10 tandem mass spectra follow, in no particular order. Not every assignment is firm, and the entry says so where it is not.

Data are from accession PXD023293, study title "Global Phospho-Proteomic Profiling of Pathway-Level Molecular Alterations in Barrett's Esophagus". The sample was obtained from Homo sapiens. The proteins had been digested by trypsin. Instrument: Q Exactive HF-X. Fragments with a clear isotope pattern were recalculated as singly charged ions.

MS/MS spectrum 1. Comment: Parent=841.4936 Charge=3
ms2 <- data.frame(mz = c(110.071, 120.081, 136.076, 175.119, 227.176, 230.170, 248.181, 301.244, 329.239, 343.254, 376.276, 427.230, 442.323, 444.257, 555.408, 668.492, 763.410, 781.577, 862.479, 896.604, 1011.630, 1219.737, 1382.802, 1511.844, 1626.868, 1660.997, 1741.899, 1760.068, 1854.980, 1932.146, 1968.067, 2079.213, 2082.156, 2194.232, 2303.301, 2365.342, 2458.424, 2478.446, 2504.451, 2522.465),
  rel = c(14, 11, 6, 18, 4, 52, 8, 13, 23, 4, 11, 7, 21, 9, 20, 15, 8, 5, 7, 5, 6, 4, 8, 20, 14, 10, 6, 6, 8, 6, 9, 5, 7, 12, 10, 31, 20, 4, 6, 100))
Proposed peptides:
  [TMT6plex]-VLLLIDDEYK[TMT6plex]VTAFPATR (prob. 99%)
Calculated monoisotopic mass: 2521.4562 Da
Observed mass: 2521.459 Da
Annotated peaks:
imm(F): 120.08
imm(Y): 136.08
y1: 175.12
int(LL): 227.18
cleaved tag: 230.17
a1: 301.24
b1: 329.24
y4-NH3: 427.23
b2: 442.32
y4: 444.26
b3: 555.41
b4: 668.49
y7: 763.41
b5: 781.58
y8: 862.48
b6: 896.60
b7: 1011.63
y9: 1219.74
y10: 1382.80
y11: 1511.84
y12: 1626.87
b10: 1661.00
y13: 1741.90
b11: 1760.07
y14: 1854.98
b13: 1932.15
y15: 1968.07
b14: 2079.21
y17: 2194.23
prec: 2522.47

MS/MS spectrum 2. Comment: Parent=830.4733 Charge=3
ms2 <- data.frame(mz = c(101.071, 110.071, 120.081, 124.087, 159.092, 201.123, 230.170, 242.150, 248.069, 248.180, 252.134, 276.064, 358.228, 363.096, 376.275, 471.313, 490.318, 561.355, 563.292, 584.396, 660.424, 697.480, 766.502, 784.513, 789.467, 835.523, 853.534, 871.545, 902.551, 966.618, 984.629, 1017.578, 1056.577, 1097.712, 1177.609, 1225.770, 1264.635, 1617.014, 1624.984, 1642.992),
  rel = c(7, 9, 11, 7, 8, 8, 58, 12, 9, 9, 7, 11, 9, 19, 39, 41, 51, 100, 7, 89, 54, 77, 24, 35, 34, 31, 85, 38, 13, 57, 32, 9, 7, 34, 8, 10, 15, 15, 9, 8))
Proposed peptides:
  [TMT6plex]-GAIILSSLLQSC[Carbamidomethyl]DLEVANK[TMT6plex] (prob. 99%)
Calculated monoisotopic mass: 2488.3977 Da
Observed mass: 2488.398 Da
Annotated peaks:
imm(Q): 101.07
int(LS): 201.12
cleaved tag: 230.17
int(LQ): 242.15
int(SC[Carbamidomethyl]): 248.07
int(C[Carbamidomethyl]D): 276.06
b2: 358.23
int(SC[Carbamidomethyl]D): 363.10
y1: 376.28
b3: 471.31
y2: 490.32
y3: 561.36
b4: 584.40
y4: 660.42
b5: 697.48
b6-H2O: 766.50
b6: 784.51
y5: 789.47
b7-H2O: 853.53
b7: 871.55
y6: 902.55
b8-H2O: 966.62
b8: 984.63
y7: 1017.58
b9: 1097.71
y8: 1177.61
b10: 1225.77
y9: 1264.64

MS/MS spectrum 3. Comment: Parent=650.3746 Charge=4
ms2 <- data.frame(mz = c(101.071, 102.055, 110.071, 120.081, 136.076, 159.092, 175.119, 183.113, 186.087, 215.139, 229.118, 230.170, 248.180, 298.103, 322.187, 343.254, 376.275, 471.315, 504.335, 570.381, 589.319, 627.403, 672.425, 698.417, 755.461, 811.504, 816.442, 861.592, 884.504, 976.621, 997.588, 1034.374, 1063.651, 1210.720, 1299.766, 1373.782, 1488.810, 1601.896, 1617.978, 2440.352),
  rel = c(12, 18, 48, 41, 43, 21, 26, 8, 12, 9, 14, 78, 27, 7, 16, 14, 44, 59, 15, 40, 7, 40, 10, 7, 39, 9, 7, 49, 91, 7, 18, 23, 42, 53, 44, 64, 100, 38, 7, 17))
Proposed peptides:
  [TMT6plex]-LQVGQELIDYFSDK[TMT6plex]QK[TMT6plex] (prob. 99%)
Calculated monoisotopic mass: 2597.4673 Da
Observed mass: 2597.469 Da
Annotated peaks:
imm(Q): 101.07
imm(E): 102.06
imm(F): 120.08
imm(Y): 136.08
int(GQ): 186.09
int(ID): 229.12
cleaved tag: 230.17
b1: 343.25
y1: 376.28
b2: 471.32
y2: 504.34
b3: 570.38
b4: 627.40
b5: 755.46
y3: 861.59
b6: 884.50
y4: 976.62
b7: 997.59
y5: 1063.65
y6: 1210.72
y7: 1373.78
y8: 1488.81
y9: 1601.90

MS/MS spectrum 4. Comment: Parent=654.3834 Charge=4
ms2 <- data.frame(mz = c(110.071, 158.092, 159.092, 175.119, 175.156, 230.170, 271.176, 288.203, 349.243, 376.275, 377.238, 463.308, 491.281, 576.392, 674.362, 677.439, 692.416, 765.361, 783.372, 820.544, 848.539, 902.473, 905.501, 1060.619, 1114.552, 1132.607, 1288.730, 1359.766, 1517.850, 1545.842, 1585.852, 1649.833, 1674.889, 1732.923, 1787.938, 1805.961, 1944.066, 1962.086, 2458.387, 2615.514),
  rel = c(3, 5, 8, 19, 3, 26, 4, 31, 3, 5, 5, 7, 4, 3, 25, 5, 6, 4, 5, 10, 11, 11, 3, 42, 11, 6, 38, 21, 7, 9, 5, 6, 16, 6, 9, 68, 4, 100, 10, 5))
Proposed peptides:
  [TMT6plex]-GDAMIMEETGK[TMT6plex]IFK[TMT6plex]K[TMT6plex] (prob. 60%)
  [TMT6plex]-VK[TMT6plex]MIMATNRPDTLDPALLR selected as M+1 (prob. 10%)
Observed mass: 2613.504 Da
Annotated peaks (best match):
cleaved tag: 230.17
y1: 376.28

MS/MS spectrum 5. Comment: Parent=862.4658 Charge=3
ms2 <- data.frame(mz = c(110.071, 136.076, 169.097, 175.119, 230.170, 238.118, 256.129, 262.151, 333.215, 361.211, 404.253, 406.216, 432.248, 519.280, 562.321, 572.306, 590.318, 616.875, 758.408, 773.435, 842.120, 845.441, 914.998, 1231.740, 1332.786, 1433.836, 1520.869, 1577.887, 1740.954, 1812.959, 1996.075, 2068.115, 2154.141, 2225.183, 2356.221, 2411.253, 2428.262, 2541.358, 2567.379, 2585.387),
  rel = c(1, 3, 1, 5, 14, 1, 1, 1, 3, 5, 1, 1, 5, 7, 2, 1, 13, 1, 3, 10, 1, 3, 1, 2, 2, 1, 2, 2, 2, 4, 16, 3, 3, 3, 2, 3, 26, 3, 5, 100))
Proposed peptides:
  [TMT6plex]-MASAPASYGSTTTK[TMT6plex]PMGLLSR (prob. 99%)
Calculated monoisotopic mass: 2584.3759 Da
Observed mass: 2584.376 Da
Annotated peaks:
imm(Y): 136.08
y1: 175.12
cleaved tag: 230.17
int(SAP-H2O): 238.12
int(SAP): 256.13
y2: 262.15
a1: 333.22
b1: 361.21
a2: 404.25
b2: 432.25
b3: 519.28
a4: 562.32
b4-H2O: 572.31
b4: 590.32
b6: 758.41
y7: 773.44
b7: 845.44
y9: 1231.74
y10: 1332.79
y11: 1433.84
y12: 1520.87
y13: 1577.89
y14: 1740.95
b14: 1812.96
y17: 1996.08
y19: 2154.14
y20: 2225.18
b20: 2411.25
prec: 2585.39

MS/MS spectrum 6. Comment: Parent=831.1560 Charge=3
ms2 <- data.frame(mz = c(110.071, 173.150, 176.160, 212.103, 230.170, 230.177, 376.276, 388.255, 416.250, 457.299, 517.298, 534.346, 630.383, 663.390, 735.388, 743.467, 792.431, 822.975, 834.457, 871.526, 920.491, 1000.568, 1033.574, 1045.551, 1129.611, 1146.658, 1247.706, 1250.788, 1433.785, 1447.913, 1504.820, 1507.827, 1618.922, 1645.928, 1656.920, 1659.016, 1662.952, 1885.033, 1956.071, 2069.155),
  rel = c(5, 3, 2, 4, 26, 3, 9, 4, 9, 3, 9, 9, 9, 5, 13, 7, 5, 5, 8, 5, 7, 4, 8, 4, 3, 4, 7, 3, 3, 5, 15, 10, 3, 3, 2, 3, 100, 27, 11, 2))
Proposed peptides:
  [TMT6plex]-GVAYDVPNPVFLEQK[TMT6plex]K[TMT6plex] (prob. 90%)
Calculated monoisotopic mass: 2490.4455 Da
Observed mass: 2490.446 Da
Annotated peaks:
cleaved tag: 230.17
y1: 376.28
b3: 457.30
b5: 735.39
b6: 834.46
b8: 1045.55
y6: 1250.79

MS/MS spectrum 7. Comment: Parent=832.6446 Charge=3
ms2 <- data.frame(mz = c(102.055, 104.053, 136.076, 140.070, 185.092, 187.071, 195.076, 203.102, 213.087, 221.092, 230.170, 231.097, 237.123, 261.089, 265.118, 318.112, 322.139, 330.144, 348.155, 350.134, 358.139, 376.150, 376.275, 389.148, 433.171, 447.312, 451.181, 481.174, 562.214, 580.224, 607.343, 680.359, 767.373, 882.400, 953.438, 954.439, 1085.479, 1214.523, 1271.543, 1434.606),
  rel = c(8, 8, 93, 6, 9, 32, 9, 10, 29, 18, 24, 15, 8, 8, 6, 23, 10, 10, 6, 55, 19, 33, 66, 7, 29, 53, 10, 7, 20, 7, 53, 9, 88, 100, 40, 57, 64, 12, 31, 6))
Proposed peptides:
  [Acetyl]-M[Oxidation]DPNC[Carbamidomethyl]SC[Carbamidomethyl]AAGDSC[Carbamidomethyl]TC[Carbamidomethyl]AGSC[Carbamidomethyl]K[TMT6plex] (prob. 60%)
Observed mass: 2494.912 Da
Annotated peaks:
imm(M): 104.05
cleaved tag: 230.17
y1: 376.28
y4: 680.36

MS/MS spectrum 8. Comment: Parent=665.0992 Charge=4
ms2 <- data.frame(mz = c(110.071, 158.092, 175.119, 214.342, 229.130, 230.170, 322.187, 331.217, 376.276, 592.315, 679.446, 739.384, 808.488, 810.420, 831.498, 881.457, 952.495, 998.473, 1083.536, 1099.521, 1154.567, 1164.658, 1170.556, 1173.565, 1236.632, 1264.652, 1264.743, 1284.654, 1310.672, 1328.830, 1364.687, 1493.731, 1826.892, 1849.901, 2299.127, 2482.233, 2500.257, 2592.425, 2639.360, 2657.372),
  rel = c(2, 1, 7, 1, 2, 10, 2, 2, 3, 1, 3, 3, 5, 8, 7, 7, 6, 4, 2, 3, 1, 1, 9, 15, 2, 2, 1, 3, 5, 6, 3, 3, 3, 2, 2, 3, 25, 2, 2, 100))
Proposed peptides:
  [TMT6plex]-EK[TMT6plex]DASSC[Carbamidomethyl]QEQLDEFRK[TMT6plex] (prob. 90%)
Calculated monoisotopic mass: 2656.3735 Da
Observed mass: 2656.368 Da
Annotated peaks:
cleaved tag: 230.17
a1: 331.22
y1: 376.28
y3: 679.45
y4: 808.49
b3: 831.50
y7: 1164.66
b7: 1236.63
b8: 1364.69
b9: 1493.73
y13: 1826.89
b12: 1849.90
prec: 2657.37

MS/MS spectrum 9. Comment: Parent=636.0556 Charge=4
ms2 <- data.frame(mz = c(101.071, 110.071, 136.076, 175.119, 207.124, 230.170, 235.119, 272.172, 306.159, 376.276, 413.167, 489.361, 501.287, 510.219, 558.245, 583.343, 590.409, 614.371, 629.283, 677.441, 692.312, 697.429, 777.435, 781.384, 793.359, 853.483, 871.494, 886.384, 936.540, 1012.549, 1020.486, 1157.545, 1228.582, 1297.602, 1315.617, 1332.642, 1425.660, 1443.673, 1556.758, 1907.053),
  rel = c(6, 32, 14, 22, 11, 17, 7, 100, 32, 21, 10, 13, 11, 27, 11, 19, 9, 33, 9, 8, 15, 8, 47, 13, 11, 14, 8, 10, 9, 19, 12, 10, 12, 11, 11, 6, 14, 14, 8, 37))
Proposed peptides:
  [TMT6plex]-ESMDTINHASQLVEQAHDMR (prob. 99%)
Calculated monoisotopic mass: 2540.1951 Da
Observed mass: 2540.193 Da
Annotated peaks:
imm(Q): 101.07
imm(H): 110.07
y1: 175.12
cleaved tag: 230.17
y2: 306.16
y4: 558.25
y5: 629.28
b4: 692.31
b5: 793.36
y7: 886.38
b7: 1020.49
b8: 1157.55
b9: 1228.58
b10-H2O: 1297.60
b10: 1315.62
b11-H2O: 1425.66
b11: 1443.67
b12: 1556.76

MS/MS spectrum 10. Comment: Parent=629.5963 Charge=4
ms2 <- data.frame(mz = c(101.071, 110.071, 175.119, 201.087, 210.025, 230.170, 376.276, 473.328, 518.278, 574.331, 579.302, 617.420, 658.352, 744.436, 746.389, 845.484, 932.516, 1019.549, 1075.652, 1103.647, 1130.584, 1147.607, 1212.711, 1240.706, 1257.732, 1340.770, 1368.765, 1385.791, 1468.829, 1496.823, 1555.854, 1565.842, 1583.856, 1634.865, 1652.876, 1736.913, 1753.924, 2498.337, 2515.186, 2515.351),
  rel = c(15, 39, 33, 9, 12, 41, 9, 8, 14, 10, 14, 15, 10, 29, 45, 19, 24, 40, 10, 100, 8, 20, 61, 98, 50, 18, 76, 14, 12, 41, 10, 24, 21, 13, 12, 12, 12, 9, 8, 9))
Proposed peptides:
  [TMT6plex]-SNSLDK[TMT6plex]HQQSSTLGNSVVR (prob. 99%)
Calculated monoisotopic mass: 2514.3556 Da
Observed mass: 2514.356 Da
Annotated peaks:
imm(Q): 101.07
imm(H): 110.07
y1: 175.12
cleaved tag: 230.17
b3: 518.28
y5: 574.33
y7: 744.44
b5: 746.39
y8: 845.48
y9: 932.52
y10: 1019.55
a6: 1075.65
b6: 1103.65
y11-NH3: 1130.58
y11: 1147.61
a7: 1212.71
b7: 1240.71
a8: 1340.77
b8: 1368.77
a9: 1468.83
b9: 1496.82
a10: 1555.85
b10-H2O: 1565.84
b10: 1583.86
b11-H2O: 1652.88
b12-H2O: 1753.92
prec: 2515.35